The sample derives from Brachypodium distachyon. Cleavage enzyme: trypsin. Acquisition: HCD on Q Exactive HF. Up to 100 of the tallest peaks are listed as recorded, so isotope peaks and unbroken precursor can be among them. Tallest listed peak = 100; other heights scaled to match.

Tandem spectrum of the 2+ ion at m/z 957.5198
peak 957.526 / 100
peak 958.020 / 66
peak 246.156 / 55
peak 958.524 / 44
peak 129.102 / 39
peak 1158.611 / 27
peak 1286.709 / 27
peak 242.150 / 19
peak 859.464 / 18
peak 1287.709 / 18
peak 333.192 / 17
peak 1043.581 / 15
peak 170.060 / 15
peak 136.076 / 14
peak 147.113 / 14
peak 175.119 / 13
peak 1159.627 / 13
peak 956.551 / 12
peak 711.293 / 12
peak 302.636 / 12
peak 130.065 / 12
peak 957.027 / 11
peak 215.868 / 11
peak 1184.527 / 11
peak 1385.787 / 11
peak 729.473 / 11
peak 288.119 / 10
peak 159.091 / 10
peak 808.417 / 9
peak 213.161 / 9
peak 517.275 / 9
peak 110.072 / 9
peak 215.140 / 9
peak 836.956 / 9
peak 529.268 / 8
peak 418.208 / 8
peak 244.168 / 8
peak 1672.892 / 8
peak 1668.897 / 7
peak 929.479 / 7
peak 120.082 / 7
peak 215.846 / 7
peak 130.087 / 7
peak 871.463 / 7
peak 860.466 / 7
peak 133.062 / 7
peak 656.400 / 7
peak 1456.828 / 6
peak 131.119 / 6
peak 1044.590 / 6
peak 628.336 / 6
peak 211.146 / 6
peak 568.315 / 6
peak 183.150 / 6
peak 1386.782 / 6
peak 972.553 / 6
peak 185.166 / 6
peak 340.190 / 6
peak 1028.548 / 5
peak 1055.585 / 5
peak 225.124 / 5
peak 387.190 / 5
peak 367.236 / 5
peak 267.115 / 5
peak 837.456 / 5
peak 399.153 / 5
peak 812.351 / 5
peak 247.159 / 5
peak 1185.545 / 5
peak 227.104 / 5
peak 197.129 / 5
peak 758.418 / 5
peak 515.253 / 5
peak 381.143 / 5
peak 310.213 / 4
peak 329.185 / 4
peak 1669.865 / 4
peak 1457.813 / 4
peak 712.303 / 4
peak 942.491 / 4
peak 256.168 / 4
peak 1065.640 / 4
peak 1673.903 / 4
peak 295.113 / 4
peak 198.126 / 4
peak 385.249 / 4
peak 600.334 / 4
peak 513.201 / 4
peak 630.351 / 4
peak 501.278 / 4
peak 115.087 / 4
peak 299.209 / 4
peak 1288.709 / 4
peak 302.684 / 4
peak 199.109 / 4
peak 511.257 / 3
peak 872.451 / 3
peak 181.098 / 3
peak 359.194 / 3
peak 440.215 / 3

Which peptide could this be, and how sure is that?
LQSEAVKDAITQIVGDAR (confidence 99%)

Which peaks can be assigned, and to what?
[(175.119, "y1"), (246.156, "y2"), (418.208, "y4"), (517.275, "y5"), (630.351, "y6"), (758.418, "y7"), (859.464, "y8"), (972.553, "y9"), (1043.581, "y10"), (1158.611, "y11"), (1286.709, "y12"), (1385.787, "y13"), (1456.828, "y14"), (1672.892, "y16"), (836.956, "y16 2+"), (242.150, "b2"), (329.185, "b3"), (529.268, "b5"), (628.336, "b6"), (871.463, "b8"), (942.491, "b9"), (1055.585, "b10"), (1668.897, "b16"), (225.124, "b2-NH3"), (440.215, "b4-H2O"), (511.257, "b5-H2O"), (600.334, "a6"), (957.526, "precursor 2+"), (288.119, "internal SEA"), (299.209, "internal AVK"), (387.190, "internal SEAV"), (247.159, "y2 iso1"), (837.456, "y16 2+ iso1"), (860.466, "y8 iso1"), (958.020, "precursor 2+ iso1"), (958.524, "precursor 2+ iso2"), (1044.590, "y10 iso1"), (1287.709, "y12 iso1"), (1288.709, "y12 iso2"), (1386.782, "y13 iso1"), (1673.903, "y16 iso1")]

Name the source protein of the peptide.
Ribosomal protein (LOC100824924, I1I9G2), residues 4 to 21.

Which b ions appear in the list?
b2, b3, b5, b6, b8, b9, b10 and b16.